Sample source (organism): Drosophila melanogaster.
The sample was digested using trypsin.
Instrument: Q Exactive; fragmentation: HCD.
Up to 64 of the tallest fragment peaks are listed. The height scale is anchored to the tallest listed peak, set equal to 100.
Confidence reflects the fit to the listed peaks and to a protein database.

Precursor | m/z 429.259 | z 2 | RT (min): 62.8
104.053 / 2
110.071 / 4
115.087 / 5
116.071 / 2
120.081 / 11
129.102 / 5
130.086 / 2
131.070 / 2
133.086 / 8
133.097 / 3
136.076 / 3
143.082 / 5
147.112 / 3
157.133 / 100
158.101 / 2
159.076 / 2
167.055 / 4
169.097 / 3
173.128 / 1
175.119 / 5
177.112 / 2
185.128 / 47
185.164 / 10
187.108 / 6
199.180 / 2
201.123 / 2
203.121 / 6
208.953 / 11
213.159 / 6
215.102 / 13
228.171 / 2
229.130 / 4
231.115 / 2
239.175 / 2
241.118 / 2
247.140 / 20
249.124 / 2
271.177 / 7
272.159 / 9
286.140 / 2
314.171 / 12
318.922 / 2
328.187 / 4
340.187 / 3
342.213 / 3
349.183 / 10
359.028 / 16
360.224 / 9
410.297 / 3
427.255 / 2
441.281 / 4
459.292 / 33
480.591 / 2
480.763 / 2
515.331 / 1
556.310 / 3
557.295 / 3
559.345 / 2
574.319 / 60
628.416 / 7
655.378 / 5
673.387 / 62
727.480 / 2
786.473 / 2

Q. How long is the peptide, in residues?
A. 8 residues in total.

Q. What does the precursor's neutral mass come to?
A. In daltons, 856.503, from (m/z − 1.00728) × 2.

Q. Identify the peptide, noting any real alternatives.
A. ALVDQALK - 99%

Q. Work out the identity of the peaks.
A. a2 157.133, y6 673.387, y5 574.319, b2 185.128, y4 459.292, internal VD 215.102, internal LV-CO 185.164, internal VD-CO 187.108, internal LV 213.159, y6-H2O 655.378, y1-H2O 129.102, internal LVD 328.187, y4-H2O 441.281, y5-NH3 557.295, y1 147.112, y5-H2O 556.310, y7 786.473, y1-NH3 130.086

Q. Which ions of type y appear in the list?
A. y1, y4, y5, y6 and y7.

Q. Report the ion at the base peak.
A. The ion a2 gives the peak at m/z 157.133; it corresponds to the first 2 residues (AL), charge 1+, minus CO.

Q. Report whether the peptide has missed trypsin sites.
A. Missed sites: 0.